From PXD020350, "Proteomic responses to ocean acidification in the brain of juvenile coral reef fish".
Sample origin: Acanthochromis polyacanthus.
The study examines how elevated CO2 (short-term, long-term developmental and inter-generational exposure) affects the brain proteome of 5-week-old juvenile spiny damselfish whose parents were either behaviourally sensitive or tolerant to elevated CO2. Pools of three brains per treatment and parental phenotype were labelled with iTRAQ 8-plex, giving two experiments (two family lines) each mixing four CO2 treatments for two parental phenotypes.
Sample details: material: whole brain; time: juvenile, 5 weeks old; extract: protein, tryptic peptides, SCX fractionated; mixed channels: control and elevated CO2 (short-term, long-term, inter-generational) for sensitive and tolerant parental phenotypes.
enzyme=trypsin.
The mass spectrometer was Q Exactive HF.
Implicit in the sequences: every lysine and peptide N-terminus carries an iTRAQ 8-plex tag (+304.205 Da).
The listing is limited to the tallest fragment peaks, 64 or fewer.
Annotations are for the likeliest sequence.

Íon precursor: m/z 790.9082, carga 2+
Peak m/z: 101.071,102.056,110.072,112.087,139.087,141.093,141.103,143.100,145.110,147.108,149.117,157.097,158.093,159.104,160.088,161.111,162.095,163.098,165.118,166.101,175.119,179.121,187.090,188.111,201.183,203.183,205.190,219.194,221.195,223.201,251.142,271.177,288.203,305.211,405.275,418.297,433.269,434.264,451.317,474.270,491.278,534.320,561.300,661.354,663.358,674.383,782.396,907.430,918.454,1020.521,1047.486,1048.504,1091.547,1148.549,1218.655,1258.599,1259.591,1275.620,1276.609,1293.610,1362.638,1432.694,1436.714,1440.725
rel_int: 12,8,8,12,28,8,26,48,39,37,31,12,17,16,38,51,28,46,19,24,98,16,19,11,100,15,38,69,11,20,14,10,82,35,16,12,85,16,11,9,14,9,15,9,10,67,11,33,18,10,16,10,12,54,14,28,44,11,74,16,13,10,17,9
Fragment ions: 175.119: y(1), 288.203: y(2), 474.270: y(4), 561.300: y(5), 674.383: y(6), 918.454: y(8), 1047.486: y(9), 1148.549: y(10), 433.269: b(1), 534.320: b(2), 663.358: b(3), 907.430: b(5), 1020.521: b(6), 1293.610: b(9), 158.093: y(1)-17, 271.177: y(2)-17, 405.275: a(1), 782.396: p-17^2, 101.071: imm Q, 102.056: imm E, 112.087: imm R-17, 305.211: tag ion
Best hit: QTEEDISGELR
Confidence in the match: almost certain
PTMs: only the fixed ones; Theoretical neutral mass: 1579.7996 Da; Bond coverage: 8 of 10; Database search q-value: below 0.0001; From protein: Sex hormone binding globulin (A0A3Q1G9E0); Residues: 53-63